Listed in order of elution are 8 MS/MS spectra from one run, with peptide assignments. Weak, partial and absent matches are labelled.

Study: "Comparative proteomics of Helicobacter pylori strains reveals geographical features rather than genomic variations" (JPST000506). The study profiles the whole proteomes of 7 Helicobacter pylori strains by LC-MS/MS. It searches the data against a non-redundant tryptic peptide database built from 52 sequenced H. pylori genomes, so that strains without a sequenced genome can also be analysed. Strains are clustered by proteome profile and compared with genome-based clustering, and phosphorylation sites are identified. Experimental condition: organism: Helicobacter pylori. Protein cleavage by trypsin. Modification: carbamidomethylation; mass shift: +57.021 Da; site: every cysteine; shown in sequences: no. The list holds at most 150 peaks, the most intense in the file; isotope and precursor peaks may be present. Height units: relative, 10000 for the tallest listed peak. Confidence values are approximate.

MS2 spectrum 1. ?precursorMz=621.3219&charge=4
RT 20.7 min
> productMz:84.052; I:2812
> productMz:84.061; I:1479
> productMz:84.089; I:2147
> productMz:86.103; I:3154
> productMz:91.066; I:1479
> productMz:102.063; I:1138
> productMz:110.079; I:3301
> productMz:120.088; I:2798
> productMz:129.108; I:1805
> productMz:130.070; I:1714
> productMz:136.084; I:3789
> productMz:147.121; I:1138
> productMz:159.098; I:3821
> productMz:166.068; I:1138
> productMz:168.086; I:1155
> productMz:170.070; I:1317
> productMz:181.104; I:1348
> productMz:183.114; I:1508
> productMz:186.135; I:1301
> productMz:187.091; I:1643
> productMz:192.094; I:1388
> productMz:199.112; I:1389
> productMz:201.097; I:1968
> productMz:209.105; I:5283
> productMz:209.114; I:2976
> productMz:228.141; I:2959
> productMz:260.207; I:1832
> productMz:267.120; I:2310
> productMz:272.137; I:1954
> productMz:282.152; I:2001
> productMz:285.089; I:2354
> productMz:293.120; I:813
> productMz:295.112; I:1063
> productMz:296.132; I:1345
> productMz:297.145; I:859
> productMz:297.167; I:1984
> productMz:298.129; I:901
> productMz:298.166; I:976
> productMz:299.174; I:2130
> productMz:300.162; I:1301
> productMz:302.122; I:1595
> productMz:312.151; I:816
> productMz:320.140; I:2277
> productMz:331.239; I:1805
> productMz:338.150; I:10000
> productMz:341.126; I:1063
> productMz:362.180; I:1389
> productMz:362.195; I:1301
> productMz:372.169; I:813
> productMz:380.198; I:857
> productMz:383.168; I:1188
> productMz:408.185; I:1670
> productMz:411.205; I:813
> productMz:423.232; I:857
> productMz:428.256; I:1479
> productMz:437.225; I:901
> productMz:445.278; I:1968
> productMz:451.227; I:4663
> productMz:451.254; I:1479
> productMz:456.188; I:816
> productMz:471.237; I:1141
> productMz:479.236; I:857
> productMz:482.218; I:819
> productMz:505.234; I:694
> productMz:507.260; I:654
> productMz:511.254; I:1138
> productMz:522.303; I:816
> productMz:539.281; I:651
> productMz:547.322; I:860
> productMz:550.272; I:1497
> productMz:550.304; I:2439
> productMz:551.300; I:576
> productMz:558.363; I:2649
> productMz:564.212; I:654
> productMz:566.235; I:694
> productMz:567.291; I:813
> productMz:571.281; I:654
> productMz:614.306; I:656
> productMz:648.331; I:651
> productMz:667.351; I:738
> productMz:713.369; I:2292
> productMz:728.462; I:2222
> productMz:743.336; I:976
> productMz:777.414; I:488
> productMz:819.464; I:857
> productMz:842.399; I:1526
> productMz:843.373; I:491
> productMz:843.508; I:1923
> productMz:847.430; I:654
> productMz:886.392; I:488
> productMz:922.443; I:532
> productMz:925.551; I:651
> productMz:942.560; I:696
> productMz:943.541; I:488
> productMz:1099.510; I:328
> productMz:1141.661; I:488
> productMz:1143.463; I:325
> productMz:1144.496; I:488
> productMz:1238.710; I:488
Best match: AHELVYEWDTPAKVDGILNALK (0.55); alternatively AHELVYEWDTPAQVDGILNALK (0.35)
Peak identities for the leading candidate: [(181.104, "a(2)"), (209.105, "b(2)"), (260.207, "y(2)"), (299.174, "LNA internal"), (320.140, "b(3)-H2O"), (331.239, "y(3)"), (338.150, "b(3)"), (362.180, "HEL-H2O internal"), (380.198, "HEL internal"), (423.232, "a(4)"), (428.256, "y(4)-NH3"), (445.278, "y(4)"), (451.227, "b(4)"), (522.303, "a(5)"), (550.304, "b(5)"), (551.300, "b(5) isotope"), (558.363, "y(5)"), (713.369, "b(6)"), (728.462, "y(7)"), (842.399, "b(7)"), (843.508, "y(8)"), (925.551, "y(9)-NH3"), (942.560, "y(9)"), (1141.661, "y(11)"), (1238.710, "y(12)")]

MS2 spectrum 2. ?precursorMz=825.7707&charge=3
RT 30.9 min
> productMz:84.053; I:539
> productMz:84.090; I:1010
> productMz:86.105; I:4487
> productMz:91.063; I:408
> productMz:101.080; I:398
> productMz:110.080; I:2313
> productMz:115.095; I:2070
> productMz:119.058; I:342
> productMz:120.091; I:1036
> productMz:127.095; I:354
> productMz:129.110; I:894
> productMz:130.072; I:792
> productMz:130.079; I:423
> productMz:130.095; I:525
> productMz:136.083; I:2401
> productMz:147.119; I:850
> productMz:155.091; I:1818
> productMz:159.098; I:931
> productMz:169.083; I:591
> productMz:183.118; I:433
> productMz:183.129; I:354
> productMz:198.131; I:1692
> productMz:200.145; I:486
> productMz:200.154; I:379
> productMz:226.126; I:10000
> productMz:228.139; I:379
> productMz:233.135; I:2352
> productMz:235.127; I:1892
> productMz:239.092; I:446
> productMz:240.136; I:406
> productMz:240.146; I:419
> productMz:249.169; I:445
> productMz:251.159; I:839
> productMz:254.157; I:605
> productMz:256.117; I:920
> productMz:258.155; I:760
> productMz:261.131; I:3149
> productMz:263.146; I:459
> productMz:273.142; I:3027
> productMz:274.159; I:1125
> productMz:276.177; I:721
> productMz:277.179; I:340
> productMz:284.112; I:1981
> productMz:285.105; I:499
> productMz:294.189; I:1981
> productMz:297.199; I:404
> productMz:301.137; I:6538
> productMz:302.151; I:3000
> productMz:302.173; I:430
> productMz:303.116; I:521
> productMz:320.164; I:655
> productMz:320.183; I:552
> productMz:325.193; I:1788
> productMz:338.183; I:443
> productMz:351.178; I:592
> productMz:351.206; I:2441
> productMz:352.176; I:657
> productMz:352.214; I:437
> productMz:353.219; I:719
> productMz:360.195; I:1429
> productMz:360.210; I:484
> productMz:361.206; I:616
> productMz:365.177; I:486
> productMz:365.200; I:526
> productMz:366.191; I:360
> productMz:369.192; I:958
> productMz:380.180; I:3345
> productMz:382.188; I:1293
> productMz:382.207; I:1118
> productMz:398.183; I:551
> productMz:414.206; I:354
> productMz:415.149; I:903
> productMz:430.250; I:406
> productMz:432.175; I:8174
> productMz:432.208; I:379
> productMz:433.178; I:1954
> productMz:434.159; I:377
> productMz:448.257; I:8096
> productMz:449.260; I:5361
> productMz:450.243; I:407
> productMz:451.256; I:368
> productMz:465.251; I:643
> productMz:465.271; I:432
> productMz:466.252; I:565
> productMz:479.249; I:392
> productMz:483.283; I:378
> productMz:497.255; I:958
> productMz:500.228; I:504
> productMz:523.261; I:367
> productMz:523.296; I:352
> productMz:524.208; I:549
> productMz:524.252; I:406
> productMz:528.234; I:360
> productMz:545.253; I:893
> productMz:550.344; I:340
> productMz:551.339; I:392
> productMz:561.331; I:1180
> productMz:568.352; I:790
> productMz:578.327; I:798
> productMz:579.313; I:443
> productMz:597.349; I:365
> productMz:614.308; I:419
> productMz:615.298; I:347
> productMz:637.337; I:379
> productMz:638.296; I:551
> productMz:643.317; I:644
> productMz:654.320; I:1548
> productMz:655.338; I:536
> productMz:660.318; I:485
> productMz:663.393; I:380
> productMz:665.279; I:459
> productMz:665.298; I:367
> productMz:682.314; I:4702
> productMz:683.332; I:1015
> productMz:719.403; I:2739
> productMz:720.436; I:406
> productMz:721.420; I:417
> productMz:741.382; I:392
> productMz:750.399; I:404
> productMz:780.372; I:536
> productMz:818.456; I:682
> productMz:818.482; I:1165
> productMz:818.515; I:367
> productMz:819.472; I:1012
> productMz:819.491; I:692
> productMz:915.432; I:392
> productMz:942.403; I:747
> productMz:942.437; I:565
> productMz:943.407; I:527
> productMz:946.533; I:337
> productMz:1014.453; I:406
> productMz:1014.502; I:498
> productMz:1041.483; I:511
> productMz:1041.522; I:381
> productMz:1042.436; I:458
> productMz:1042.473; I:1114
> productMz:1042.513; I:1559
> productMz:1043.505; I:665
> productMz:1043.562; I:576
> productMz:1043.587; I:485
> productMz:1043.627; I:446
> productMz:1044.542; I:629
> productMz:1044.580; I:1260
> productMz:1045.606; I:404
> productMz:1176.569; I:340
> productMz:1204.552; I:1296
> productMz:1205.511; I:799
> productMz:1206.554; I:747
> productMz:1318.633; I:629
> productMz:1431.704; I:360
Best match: NWMIHPYVYLIPEVGTLPGFK selected as M+1 (0.99)
Peak identities: [(147.119, "y(1)"), (273.142, "a(2)"), (284.112, "b(2)-NH3"), (294.189, "y(2)"), (301.137, "b(2)"), (302.151, "PGF internal"), (351.206, "y(3)"), (352.214, "y(3) isotope"), (360.195, "PYV internal"), (360.210, "y(7) 2+"), (382.188, "MIH internal"), (398.183, "HPY internal"), (415.149, "b(3)-NH3"), (430.250, "y(4)-H2O"), (432.175, "b(3)"), (433.178, "b(3) isotope"), (448.257, "y(4)"), (465.251, "y(9)-H2O 2+"), (479.249, "MIHP internal"), (497.255, "HPYV internal"), (523.261, "PYVY internal"), (528.234, "b(4)-NH3"), (545.253, "b(4)"), (561.331, "y(5)"), (579.313, "y(11) 2+"), (654.320, "a(5)"), (665.279, "b(5)-NH3"), (682.314, "b(5)"), (719.403, "y(7)"), (818.482, "y(8)"), (819.472, "y(8) isotope"), (819.491, "y(8) isotope"), (942.437, "b(7)"), (1041.483, "b(8)"), (1042.473, "b(8) isotope"), (1044.580, "y(10)"), (1176.569, "a(9)"), (1204.552, "b(9)")]

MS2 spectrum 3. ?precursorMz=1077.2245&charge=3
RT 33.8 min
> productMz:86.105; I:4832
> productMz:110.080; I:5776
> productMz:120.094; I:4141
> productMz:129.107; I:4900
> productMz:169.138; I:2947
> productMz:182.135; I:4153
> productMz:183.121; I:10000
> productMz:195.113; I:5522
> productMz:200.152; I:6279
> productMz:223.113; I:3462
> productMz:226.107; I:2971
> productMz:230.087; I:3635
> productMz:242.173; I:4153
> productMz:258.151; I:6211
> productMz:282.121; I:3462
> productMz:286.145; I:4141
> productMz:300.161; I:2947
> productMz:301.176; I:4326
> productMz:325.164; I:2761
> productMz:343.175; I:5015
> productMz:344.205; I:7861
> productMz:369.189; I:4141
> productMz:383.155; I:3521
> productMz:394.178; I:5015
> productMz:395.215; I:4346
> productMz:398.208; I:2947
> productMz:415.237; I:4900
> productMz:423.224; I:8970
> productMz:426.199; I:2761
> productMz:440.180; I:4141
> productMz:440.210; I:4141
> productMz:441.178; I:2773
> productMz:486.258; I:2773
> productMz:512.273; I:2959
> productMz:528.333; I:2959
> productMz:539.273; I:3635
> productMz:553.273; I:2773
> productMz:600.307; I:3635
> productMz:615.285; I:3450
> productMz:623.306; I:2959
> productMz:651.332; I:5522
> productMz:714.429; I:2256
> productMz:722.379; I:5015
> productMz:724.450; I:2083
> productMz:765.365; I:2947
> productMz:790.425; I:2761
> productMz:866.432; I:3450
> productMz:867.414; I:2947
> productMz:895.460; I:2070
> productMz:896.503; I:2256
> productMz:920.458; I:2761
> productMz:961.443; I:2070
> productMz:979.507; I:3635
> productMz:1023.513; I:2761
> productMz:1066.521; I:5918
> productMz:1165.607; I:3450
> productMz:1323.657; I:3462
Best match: QVDGGLKPVFALGHSLGEVSAVSLSGALDFEK selected as M+2 (0.80); alternatively Q[+0.9840]VDGGLKPVFALGHSLGEVSAVSLSGALDFEK selected as M+1 (0.10)
Peak identities for the leading candidate: [(258.151, "y(2)-H2O"), (282.121, "GHS internal"), (343.175, "b(3)"), (383.155, "b(4)-NH3"), (398.208, "b(8) 2+"), (415.237, "PVFA internal"), (423.224, "y(3)"), (440.180, "b(5)-NH3"), (512.273, "b(10)-H2O 2+"), (553.273, "b(6)-NH3"), (651.332, "y(5)"), (722.379, "y(6)"), (866.432, "y(8)"), (979.507, "y(9)"), (1023.513, "b(21)-NH3 2+"), (1066.521, "y(10)"), (1165.607, "y(11)"), (1323.657, "y(13)")]

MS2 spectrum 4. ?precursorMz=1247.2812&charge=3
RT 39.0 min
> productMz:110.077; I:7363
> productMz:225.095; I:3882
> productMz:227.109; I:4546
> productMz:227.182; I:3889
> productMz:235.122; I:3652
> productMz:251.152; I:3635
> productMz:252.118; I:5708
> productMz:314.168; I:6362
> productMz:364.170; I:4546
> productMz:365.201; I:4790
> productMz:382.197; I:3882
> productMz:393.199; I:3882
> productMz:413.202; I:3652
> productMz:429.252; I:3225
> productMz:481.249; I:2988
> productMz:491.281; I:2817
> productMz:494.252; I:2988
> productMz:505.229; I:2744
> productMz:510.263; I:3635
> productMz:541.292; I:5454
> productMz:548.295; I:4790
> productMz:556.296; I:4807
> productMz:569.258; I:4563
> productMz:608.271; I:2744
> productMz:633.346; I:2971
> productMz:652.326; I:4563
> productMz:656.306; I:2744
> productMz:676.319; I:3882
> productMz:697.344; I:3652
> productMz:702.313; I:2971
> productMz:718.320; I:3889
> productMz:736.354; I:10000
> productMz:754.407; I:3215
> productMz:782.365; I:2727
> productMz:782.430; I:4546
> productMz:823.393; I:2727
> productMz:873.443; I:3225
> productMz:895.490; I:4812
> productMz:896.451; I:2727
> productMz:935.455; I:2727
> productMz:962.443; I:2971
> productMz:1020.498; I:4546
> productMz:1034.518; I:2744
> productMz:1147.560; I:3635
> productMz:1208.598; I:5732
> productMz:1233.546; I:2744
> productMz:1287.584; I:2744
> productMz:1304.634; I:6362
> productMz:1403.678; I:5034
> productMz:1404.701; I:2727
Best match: VVGFGANHLIEAIELEDHPFFVGVQFHPEFTSR selected as M+1 (0.85); alternatively another sequence or form (0.15)
Peak identities: [(314.168, "IEA internal"), (510.263, "y(4)"), (718.320, "y(6)-H2O"), (736.354, "y(6)"), (782.365, "b(8)"), (782.430, "b(15) 2+"), (873.443, "y(7)"), (895.490, "b(9)"), (1020.498, "y(8)"), (1208.598, "b(12)"), (1287.584, "y(11)-NH3"), (1304.634, "y(11)"), (1403.678, "y(12)"), (1404.701, "y(12) isotope")]

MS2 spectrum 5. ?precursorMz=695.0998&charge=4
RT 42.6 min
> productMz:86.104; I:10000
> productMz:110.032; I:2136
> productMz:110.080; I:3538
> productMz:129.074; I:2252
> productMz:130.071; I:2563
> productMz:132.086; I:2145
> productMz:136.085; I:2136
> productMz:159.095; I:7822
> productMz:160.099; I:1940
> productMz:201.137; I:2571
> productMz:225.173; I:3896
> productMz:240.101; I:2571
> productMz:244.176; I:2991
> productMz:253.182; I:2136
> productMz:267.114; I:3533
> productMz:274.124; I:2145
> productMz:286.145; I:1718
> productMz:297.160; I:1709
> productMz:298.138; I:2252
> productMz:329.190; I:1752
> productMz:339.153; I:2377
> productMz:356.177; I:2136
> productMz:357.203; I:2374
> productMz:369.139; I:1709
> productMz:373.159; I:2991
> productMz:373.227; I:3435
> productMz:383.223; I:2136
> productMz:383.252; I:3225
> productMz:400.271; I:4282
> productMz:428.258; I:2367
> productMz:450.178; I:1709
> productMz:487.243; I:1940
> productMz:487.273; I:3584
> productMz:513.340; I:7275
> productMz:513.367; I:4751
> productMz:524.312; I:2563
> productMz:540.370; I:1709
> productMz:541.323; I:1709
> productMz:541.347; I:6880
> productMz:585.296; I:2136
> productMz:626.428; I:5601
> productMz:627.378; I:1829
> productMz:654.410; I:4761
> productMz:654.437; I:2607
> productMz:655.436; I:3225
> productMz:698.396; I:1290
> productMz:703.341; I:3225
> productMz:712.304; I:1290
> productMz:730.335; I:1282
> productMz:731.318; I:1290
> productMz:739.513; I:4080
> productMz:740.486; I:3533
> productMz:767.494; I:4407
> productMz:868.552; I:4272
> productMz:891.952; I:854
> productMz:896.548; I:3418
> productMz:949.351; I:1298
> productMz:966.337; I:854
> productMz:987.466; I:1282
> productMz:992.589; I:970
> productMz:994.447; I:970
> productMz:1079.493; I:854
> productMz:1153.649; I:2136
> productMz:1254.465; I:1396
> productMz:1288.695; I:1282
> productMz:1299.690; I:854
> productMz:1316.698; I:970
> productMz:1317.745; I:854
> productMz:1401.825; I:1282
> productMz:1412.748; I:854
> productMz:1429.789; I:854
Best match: RLSALLLEQEYLEHSNLYDWLN[+0.9840]G (0.60); alternatively RLSALLLEQEYLEHSNLYDWLNG selected as M+1 (0.20); alternatively RLSALLLEQEYLEHSN[+0.9840]LYDWLNG (0.05)
Peak identities for the leading candidate: [(428.258, "b(4)"), (513.340, "a(5)"), (524.312, "b(5)-NH3"), (541.347, "b(5)"), (626.428, "a(6)"), (654.437, "b(6)"), (731.318, "y(12) 2+"), (739.513, "a(7)"), (767.494, "b(7)"), (868.552, "a(8)"), (891.952, "b(15) 2+"), (896.548, "b(8)"), (1153.649, "b(10)"), (1299.690, "b(11)-NH3"), (1316.698, "b(11)"), (1412.748, "b(12)-NH3"), (1429.789, "b(12)")]

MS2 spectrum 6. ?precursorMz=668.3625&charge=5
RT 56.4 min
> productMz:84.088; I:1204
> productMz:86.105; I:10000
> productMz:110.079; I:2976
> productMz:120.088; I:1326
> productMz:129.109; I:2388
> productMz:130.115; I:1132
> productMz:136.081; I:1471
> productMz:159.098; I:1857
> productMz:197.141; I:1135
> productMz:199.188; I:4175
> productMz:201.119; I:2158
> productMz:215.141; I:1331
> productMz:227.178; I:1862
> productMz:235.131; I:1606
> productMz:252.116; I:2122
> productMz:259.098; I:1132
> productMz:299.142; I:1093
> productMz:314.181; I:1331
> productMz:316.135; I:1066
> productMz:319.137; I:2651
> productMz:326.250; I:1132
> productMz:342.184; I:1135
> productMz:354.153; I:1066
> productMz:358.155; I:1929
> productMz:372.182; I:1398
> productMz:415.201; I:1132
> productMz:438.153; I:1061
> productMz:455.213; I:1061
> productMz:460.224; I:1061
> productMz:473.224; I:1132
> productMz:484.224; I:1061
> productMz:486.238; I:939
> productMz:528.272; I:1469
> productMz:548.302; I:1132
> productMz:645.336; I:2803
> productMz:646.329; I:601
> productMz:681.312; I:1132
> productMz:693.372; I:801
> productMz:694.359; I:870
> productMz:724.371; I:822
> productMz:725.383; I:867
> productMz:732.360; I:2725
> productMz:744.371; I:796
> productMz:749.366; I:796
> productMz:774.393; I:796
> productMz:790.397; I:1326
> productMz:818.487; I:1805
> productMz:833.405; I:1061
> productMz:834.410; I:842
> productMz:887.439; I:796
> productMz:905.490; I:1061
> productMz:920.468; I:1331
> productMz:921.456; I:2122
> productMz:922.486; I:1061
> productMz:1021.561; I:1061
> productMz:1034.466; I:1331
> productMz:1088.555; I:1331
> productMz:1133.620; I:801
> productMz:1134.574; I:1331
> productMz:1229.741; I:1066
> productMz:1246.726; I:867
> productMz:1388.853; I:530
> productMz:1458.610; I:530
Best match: LIVLNHQSLLDIIYLEAYHPSNICWIAK selected as M+1 (0.80); alternatively another sequence or form (0.20)
Peak identities: [(199.188, "a(2)"), (201.119, "y(2)-NH3"), (227.178, "b(2)"), (326.250, "b(3)"), (790.397, "y(6)"), (818.487, "b(7)"), (887.439, "y(7)-NH3"), (905.490, "b(8)"), (1088.555, "y(9)"), (1246.726, "b(11)")]

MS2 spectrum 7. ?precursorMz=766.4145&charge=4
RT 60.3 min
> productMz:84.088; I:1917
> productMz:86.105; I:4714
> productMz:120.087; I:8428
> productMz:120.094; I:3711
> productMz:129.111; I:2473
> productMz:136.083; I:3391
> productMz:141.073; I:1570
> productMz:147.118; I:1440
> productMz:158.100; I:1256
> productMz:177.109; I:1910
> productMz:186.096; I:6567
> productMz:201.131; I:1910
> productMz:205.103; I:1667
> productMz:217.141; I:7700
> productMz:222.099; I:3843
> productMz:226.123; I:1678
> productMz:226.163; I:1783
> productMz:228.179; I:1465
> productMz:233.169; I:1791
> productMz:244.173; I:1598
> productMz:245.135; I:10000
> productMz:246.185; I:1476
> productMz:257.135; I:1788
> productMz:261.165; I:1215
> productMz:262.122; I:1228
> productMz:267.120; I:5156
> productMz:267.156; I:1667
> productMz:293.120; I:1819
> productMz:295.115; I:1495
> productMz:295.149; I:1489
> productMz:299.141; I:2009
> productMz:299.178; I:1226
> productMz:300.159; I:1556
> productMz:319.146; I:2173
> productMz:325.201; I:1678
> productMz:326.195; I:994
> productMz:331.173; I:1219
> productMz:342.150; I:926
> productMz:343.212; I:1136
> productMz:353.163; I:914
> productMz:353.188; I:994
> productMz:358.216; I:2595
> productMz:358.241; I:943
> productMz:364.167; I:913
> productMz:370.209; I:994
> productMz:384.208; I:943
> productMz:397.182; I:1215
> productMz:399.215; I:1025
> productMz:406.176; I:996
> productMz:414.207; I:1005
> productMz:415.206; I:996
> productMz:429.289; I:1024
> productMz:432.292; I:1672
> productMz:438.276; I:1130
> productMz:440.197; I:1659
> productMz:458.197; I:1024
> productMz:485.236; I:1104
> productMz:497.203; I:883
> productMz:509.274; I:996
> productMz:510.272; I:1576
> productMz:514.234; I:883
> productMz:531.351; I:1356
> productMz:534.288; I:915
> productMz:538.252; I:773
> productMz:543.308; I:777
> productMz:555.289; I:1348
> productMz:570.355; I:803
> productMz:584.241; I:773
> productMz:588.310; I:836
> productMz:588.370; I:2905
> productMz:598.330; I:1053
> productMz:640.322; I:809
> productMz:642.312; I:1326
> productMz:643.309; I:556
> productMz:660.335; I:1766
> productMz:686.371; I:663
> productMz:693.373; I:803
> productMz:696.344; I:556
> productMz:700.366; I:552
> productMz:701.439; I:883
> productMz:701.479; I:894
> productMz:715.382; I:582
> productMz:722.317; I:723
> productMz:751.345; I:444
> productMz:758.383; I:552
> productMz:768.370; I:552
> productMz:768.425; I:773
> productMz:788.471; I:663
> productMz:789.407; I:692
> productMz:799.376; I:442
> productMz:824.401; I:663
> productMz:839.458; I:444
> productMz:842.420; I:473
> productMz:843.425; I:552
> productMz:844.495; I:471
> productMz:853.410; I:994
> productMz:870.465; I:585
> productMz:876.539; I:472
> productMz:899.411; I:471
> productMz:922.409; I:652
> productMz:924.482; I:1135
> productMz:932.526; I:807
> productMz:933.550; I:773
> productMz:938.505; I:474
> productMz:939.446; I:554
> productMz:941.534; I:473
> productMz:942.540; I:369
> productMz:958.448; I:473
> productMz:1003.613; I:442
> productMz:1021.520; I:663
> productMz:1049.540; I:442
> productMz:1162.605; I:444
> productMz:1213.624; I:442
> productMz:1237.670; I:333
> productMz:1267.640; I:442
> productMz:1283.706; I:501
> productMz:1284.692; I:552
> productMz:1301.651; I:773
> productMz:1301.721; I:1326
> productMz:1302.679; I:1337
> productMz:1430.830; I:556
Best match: ANALDLIGFN[+0.9840]FPFIVKPSNAGSSLGVSVVK (0.40); alternatively ANALDLIGFNFPFIVKPSNAGSSLGVSVVK selected as M+1 (0.30); alternatively ANALDLIGFNFPFIVKPSN[+0.9840]AGSSLGVSVVK (0.20)
Peak identities for the leading candidate: [(147.118, "y(1)"), (246.185, "y(2)"), (353.188, "b(4)-NH3"), (370.209, "b(4)"), (432.292, "y(4)"), (438.276, "y(9) 2+"), (485.236, "b(5)"), (531.351, "y(5)"), (570.355, "y(6)-H2O"), (588.370, "y(6)"), (598.330, "b(6)"), (693.373, "b(7)-H2O"), (701.439, "y(7)"), (715.382, "y(15) 2+"), (768.425, "b(8)"), (788.471, "y(8)"), (932.526, "y(10)"), (1003.613, "y(11)"), (1021.520, "b(19)-H2O 2+"), (1283.706, "y(14)-H2O"), (1284.692, "y(14)-NH3"), (1301.721, "y(14)"), (1430.830, "y(28)-NH3 2+")]

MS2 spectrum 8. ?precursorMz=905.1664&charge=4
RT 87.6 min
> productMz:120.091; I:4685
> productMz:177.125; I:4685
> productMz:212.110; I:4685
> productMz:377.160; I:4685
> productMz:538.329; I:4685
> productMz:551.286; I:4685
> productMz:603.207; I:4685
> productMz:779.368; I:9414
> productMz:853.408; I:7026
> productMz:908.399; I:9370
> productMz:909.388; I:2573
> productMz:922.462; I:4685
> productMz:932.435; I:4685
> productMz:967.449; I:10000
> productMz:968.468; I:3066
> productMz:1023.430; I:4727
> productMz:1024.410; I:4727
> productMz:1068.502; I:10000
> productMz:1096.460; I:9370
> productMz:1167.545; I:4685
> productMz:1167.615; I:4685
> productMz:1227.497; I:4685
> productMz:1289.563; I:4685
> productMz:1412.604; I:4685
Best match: RVFYTGENEVPNFNLFDYAIGFDELDFNDR selected as M+1 (0.35); alternatively RVFYTGENEVPN[+0.9840]FNLFDYAIGFDELDFNDR (0.10); alternatively RVFYTGENEVPNFN[+0.9840]LFDYAIGFDELDFNDR (0.10); alternatively another sequence or form (0.45)
Peak identities for the leading candidate: [(779.368, "y(6)"), (853.408, "b(7)"), (908.399, "y(7)"), (909.388, "y(7) isotope"), (967.449, "b(8)"), (968.468, "b(8) isotope"), (1023.430, "y(8)"), (1227.497, "y(10)")]